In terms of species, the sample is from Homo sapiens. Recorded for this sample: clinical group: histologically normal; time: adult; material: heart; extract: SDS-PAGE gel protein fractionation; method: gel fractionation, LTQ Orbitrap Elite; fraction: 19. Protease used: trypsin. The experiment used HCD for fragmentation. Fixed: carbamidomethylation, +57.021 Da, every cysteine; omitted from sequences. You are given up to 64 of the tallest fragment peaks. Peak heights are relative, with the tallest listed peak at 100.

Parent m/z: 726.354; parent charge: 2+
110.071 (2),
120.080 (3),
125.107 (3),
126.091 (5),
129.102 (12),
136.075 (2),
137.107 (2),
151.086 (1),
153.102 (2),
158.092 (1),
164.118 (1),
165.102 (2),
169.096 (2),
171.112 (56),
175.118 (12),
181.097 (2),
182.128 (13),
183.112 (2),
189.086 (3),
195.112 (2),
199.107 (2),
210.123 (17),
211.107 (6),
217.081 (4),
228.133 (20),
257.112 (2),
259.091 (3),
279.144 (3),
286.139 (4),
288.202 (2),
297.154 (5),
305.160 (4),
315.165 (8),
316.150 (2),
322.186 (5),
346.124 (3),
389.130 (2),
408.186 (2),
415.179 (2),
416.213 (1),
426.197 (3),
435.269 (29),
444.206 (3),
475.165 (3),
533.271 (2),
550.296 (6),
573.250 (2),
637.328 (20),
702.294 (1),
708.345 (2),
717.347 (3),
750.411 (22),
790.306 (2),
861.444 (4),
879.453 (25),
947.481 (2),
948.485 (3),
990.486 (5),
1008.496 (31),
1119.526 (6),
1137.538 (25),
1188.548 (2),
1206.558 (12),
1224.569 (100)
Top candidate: (ac)-GKSEEELSDLFR (confidence 98%)
Chemical formula: C62H98N16O24
Share of listed intensity explained: 74%
Protein's organism: Homo sapiens
Residues whose order the peaks leave open: G1-K2
Peak identities: y10+ = 1224.57; y8+ = 1008.50; y3+ = 435.27; y9+ = 1137.54; y7+ = 879.45; y6+ = 750.41; y5+ = 637.33; b2+ = 228.13; b2-H2O+ = 210.12; y10-H2O+ = 1206.56; y1+ = 175.12; b3+ = 315.17; b2-NH3+ = 211.11; y9-H2O+ = 1119.53; y4+ = 550.30; b3-H2O+ = 297.15; y8-H2O+ = 990.49; y2+ = 322.19; y2-NH3+ = 305.16; int SE = 217.08; y7-H2O+ = 861.44; precursor-H2O++ = 717.35; imm(F) = 120.08; b4+ = 444.21; int SEEE = 475.17; b4-H2O+ = 426.20; int SEE = 346.12; int SE-CO = 189.09; int EE = 259.09; b5+ = 573.25; int LSD = 316.15; y4-NH3+ = 533.27; b6+ = 702.29; a4+ = 416.21; y1-NH3+ = 158.09